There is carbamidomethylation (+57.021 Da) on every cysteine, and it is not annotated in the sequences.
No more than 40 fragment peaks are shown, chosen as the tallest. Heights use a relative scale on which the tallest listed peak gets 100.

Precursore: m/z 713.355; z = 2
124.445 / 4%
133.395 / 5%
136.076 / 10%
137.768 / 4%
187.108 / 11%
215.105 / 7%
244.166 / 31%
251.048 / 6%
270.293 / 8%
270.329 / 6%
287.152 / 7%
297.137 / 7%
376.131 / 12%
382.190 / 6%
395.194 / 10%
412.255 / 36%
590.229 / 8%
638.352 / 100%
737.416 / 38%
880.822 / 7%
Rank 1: DVNNM[Oxidation]VVPEPAPK
ID confidence: confident, 99%
Modifications: oxidation on M5
Calculated mass: 1424.6970 Da
Cleavages seen: 6 of 12
From protein: Alpha-methylacyl-CoA racemase (LOC113493293, A0A7E5VFB5)
Species: Trichoplusia ni
Neutral mass: 1424.695 Da
Ion assignments: 187.108 a2, 215.105 b2, 244.166 y2, 376.131 int(NNM[Oxidation]), 395.194 int(PEPA), 412.255 y4, 590.229 b5, 638.352 y6, 737.416 y7

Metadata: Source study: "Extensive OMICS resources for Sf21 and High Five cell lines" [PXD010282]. Species in the dataset: Spodoptera frugiperda and Trichoplusia ni. Conditions of this sample: strain: High Five; material: cells; extract: tryptic peptides, high pH reversed-phase prefractionated; method: MaxQuant Andromeda peak list, HCD FTMS. Protein digestion was performed with trypsin. Note that fragments of known charge are reported as if singly charged.